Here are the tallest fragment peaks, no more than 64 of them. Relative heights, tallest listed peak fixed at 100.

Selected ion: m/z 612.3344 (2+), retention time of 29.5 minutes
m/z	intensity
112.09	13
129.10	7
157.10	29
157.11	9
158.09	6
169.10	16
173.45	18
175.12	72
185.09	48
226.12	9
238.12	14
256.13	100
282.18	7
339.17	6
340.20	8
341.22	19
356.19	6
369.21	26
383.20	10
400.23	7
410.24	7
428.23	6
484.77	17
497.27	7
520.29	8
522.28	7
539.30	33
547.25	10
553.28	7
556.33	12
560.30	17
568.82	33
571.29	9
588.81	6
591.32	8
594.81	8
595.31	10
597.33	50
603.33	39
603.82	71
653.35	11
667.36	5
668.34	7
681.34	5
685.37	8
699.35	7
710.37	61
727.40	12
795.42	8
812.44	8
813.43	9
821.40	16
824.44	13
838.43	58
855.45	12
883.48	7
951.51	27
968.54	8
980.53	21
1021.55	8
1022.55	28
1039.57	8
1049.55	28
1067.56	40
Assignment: SPALQGNPQRR
P(correct): 0.99
Molecular formula: C50H86N20O16 | Bond coverage: 7 of 10 | From protein: Small ribosomal subunit protein uS12 (rpsL, Q8RIL9) | Order not fixed by the main ion series: G6-N7, P8-R10
Fragment matches: 112.09 = imm R-NH3, 157.10 = a2, 157.11 = y1-H2O, 158.09 = y1-NH3, 169.10 = PA internal, 175.12 = y1, 185.09 = b2, 226.12 = PQ internal, 238.12 = b3-H2O, 256.13 = b3, 282.18 = PAL internal, 341.22 = a4, 369.21 = b4, 410.24 = PALQ internal, 428.23 = y7^2, 484.77 = y8^2, 497.27 = b5, 520.29 = y9^2, 539.30 = y4-NH3, 556.33 = y4, 560.30 = y10-NH3^2, 568.82 = y10^2, 603.33 = precursor-H2O^2, 603.82 = precursor-NH3^2, 653.35 = y5-NH3, 668.34 = b7, 710.37 = y6-NH3, 727.40 = y6, 838.43 = y7-NH3, 855.45 = y7, 951.51 = y8-NH3, 968.54 = y8, 1021.55 = a10, 1022.55 = y9-NH3, 1039.57 = y9, 1049.55 = b10

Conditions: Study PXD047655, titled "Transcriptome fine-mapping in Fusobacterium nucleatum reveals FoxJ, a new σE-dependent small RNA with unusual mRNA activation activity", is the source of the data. The sample analysed here came from Fusobacterium nucleatum subsp. nucleatum ATCC 23726. Gel band excision with in-gel trypsin digestion, or reduction/alkylation, acetone precipitation, Lys-C/trypsin digestion of total protein; nanoLC-MS/MS on Orbitrap Fusion ETD with EASY-nLC 1000; MaxQuant label-free quantification. Experimental condition: strain: ATCC 23726; material: cells; genome: NZ_CP028109.1. Protein cleavage by trypsin. Data were collected with HCD fragmentation on Orbitrap Fusion.